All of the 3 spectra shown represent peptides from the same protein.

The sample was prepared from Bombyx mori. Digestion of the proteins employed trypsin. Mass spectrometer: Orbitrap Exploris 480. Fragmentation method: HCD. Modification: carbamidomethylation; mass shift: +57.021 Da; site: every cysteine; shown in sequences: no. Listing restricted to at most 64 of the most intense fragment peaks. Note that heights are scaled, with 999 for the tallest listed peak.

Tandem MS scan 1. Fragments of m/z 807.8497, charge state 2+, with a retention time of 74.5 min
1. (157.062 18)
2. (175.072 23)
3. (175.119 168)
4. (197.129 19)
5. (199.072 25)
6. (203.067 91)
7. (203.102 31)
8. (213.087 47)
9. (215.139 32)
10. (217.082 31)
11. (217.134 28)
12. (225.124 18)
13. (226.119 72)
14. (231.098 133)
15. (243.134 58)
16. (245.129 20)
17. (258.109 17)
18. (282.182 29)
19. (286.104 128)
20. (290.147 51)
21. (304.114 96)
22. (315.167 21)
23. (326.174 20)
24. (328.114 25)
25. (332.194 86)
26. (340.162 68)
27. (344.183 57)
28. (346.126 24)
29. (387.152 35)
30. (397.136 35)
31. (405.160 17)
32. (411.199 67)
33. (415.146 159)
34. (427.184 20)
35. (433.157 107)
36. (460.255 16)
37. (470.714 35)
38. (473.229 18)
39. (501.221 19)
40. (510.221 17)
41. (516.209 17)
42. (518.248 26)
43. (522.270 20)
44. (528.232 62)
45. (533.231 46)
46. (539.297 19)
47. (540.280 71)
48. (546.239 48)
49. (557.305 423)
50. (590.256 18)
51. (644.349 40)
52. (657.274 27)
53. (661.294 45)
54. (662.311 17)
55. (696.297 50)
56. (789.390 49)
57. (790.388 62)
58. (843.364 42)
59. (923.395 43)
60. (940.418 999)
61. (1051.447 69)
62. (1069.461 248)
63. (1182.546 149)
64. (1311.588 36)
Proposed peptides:
1. SDTELEPFYNEDR (very high)
Interpreted peaks: [(175.072, "a2"), (175.119, "y1"), (199.072, "internal DT-H2O"), (203.067, "b2"), (203.102, "internal TE-CO"), (213.087, "internal TE-H2O"), (215.139, "internal EL-CO"), (217.082, "internal DT"), (217.134, "internal PF-CO"), (225.124, "internal EL-H2O"), (231.098, "internal TE"), (243.134, "internal EL"), (245.129, "internal PF"), (286.104, "b3-H2O"), (290.147, "y2"), (304.114, "b3"), (326.174, "internal TEL-H2O"), (328.114, "internal DTE-H2O"), (344.183, "internal TEL"), (346.126, "internal DTE"), (405.160, "a4"), (415.146, "b4-H2O"), (433.157, "b4"), (470.714, "y7²⁺"), (516.209, "y4-NH3"), (518.248, "a5"), (528.232, "b5-H2O"), (533.231, "y4"), (546.239, "b5"), (657.274, "b6-H2O"), (696.297, "y5"), (843.364, "y6"), (923.395, "y7-NH3"), (940.418, "y7"), (1051.447, "y8-H2O"), (1069.461, "y8"), (1182.546, "y9"), (1311.588, "y10")]

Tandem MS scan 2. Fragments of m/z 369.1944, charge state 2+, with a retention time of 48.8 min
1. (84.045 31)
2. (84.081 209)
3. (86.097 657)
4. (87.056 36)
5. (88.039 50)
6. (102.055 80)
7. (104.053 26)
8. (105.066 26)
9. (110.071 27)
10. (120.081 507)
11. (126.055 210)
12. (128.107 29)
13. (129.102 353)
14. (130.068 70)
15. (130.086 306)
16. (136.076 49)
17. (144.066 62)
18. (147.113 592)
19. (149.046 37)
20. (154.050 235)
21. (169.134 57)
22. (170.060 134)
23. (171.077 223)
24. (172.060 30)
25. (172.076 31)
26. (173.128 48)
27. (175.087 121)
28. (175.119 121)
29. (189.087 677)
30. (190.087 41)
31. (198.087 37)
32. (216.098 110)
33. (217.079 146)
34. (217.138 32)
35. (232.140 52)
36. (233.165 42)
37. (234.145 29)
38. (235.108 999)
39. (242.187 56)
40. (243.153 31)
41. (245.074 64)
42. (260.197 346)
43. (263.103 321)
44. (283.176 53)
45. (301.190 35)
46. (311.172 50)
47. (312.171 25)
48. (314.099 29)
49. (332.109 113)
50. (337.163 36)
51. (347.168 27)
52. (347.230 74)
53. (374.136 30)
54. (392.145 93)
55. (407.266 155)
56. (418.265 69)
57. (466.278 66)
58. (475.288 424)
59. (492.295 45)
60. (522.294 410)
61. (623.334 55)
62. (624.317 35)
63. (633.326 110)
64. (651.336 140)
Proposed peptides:
1. DFGASIK (very high)
Interpreted peaks: [(84.081, "immonium K-NH3"), (86.097, "immonium L/I"), (88.039, "a1"), (120.081, "immonium F"), (129.102, "y1-H2O"), (130.086, "y1-NH3"), (147.113, "y1"), (198.087, "internal GAS-H2O"), (216.098, "internal GAS"), (235.108, "a2"), (242.187, "y2-H2O"), (260.197, "y2"), (263.103, "b2"), (347.230, "y3"), (418.265, "y4"), (475.288, "y5")]

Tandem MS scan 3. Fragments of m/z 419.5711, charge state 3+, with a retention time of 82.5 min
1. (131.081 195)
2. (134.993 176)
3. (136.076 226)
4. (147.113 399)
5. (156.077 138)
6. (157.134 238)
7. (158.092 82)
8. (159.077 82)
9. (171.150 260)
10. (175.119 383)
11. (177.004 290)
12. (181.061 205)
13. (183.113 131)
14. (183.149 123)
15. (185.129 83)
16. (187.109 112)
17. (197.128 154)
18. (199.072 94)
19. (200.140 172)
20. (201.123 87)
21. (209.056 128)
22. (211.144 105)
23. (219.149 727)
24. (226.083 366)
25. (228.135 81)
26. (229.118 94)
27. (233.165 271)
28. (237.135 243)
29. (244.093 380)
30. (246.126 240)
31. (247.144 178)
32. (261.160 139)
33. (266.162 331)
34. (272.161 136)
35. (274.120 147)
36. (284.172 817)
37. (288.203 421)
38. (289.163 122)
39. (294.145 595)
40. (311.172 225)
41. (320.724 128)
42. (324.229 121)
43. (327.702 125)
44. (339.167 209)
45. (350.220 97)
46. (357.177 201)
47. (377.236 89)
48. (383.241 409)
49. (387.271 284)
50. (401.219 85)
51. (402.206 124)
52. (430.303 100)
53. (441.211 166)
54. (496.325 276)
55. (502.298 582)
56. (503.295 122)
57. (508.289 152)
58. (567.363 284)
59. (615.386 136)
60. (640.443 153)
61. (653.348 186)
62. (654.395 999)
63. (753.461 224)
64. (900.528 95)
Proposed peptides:
1. ENIFVSAIVHK (very high)
Interpreted peaks: [(147.113, "y1"), (226.083, "b2-H2O"), (244.093, "b2"), (266.162, "y2-H2O"), (272.161, "internal SAI"), (284.172, "y2"), (327.702, "y6²⁺"), (339.167, "b3-H2O"), (350.220, "internal IVH"), (357.177, "b3"), (377.236, "y7²⁺"), (383.241, "y3"), (496.325, "y4"), (567.363, "y5"), (654.395, "y6"), (753.461, "y7"), (900.528, "y8")]

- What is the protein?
  Serpin-5 (692688, Q6Q2D5).

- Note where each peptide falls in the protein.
  DFGASIK (128-134), SDTELEPFYNEDR (191-203), ENIFVSAIVHK (326-336).

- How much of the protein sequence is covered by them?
  covered=31; length=395 residues; coverage=8%